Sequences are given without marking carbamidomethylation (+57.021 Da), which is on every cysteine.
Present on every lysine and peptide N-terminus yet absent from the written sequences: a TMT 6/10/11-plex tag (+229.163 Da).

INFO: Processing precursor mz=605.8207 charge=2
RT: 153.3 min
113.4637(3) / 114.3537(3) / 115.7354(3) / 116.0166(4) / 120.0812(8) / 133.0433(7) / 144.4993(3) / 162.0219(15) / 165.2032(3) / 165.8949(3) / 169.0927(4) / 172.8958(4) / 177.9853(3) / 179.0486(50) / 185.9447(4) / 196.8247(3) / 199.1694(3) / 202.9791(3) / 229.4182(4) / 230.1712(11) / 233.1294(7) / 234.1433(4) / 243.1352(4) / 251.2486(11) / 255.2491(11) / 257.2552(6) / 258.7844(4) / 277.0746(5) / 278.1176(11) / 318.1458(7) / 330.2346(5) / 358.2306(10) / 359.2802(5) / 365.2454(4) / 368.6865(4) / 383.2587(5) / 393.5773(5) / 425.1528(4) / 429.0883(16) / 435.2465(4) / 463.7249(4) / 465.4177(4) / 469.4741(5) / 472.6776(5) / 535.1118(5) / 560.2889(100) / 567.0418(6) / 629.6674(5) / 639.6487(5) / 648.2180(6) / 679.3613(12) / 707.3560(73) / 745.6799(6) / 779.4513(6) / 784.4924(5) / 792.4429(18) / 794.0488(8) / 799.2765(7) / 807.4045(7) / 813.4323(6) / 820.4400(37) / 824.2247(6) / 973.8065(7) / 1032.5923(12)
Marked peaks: y1 at 179.05, y2 at 278.12, b1 at 358.23, b3 at 560.29, b4 at 707.36, b5 at 820.44, b7 at 1032.59, a1 at 330.23, a4 at 679.36, a5 at 792.44, Imm-F at 120.08, Imm-C(cam) at 133.04, intact tag at 230.17
Sequences that fit: {"QSDFLLVC": "secure, 98%"}
Chemical formula: C51[13C]4H88N11[15N]O16S | Precursor error: +0.2 ppm | Bond coverage: 6 of 7 | Organism: Cyprinodon variegatus | Cleavage: one end was not made by the enzyme

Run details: Source organism: Cyprinodon variegatus. Conditions of this sample: run type: fraction series; material: liver; sex: male; TMT mix: 5 ethinyl estradiol 100 ng/L pools and 5 solvent control (DMSO) pools; time: 7 days exposure. Peptides were generated by digestion with trypsin. Instrument of acquisition: LTQ Orbitrap Elite.